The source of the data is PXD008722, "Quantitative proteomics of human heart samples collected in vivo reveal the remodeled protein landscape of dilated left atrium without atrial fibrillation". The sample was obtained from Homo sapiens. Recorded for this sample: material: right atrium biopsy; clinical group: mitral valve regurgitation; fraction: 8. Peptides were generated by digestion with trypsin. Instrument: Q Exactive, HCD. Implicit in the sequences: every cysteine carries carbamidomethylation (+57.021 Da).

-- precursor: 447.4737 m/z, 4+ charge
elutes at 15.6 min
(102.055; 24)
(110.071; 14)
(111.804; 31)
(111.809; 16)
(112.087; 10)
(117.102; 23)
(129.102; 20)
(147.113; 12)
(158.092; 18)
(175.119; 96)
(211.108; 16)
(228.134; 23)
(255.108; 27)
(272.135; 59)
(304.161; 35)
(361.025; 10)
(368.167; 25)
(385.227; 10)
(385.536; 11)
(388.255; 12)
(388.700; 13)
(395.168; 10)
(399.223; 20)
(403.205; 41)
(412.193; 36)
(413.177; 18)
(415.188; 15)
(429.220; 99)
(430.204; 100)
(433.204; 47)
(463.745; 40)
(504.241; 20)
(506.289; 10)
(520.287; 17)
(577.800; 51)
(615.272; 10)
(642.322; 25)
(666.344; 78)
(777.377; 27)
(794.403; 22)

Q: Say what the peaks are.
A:
Imm-E	102.055
Imm-H	110.071
Imm-R-NH3	112.087
y1-NH3	158.092
y1	175.119
y2	304.161
b9+++	385.536
b6++	399.223
y3-H2O	415.188
y3	433.204
b7++	463.745
y4	504.241
b8++	520.287
b9++	577.800
y5-H2O	615.272
b10++	642.322

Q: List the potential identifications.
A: FRKVQ[+0.9840]HELDEAEER (probable)

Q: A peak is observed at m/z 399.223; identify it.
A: The m/z 399.223 peak is b6++, meaning the first 6 residues (FRKVQH), charge 2+.

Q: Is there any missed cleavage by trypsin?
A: 2, on the C-terminal side of R2 and K3.